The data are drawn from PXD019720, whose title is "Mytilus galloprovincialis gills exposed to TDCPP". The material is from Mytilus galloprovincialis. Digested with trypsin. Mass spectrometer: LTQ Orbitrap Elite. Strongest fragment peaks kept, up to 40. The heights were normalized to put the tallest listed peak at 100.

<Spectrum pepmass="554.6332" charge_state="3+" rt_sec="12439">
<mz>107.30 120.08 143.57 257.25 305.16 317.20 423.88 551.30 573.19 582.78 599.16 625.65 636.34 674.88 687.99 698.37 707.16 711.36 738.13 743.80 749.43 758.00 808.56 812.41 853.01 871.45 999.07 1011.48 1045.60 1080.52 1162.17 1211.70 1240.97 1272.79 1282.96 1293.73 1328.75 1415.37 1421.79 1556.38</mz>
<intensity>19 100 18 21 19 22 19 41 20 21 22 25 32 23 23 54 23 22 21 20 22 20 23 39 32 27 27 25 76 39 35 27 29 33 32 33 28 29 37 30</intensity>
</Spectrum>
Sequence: (+229.16)-SSFFNTLNSLFR [0.70] or (+229.16)-SSFFNTINSIFR [0.30]
The sequence fits with Ile and with Leu.
Fragment assignments for the first candidate:
imm F: 120.08
y2-NH3: 305.16
b1: 317.20
b3: 551.30
y5: 636.34
b4: 698.37
y6: 749.43
b5: 812.41